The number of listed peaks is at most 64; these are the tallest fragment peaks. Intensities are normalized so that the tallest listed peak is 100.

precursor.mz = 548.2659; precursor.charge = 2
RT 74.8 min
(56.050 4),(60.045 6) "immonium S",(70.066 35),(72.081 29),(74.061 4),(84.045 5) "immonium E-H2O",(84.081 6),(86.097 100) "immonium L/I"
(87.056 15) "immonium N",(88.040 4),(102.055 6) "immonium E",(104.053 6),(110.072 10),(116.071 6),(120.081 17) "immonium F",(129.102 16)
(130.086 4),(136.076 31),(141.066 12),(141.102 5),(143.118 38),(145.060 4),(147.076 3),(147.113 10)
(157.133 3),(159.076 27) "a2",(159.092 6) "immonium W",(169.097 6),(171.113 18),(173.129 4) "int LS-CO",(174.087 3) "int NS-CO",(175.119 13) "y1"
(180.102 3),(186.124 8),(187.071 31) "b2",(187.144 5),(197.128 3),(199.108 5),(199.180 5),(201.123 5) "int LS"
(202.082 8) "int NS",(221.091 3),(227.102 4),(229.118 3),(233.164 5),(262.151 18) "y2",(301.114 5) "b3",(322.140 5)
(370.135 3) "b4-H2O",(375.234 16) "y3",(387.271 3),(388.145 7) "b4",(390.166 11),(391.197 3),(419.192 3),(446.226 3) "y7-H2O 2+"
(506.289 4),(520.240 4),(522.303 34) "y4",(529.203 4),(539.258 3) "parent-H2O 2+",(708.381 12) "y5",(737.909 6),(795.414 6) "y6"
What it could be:
#1 GENSWFLSR - high, 99%
Precursor mass error: +2.5 ppm | Matched intensity: 51% | Bond coverage: 7 of 8 | From protein: Uncharacterized protein (CNAG_04801, J9W087) | Location: 261-269 | Taxon: Cryptococcus neoformans | Measured neutral mass: 1094.517 Da

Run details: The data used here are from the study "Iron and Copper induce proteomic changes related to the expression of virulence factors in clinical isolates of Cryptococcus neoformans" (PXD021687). Taxonomy: Cryptococcus neoformans VNI. The sample: strain: clinical isolate 2807 (VNI); material: cytoplasmic protein extract of yeast cells; medium: minimal medium. Enzyme used for proteolysis: trypsin. Instrument: Q Exactive HF.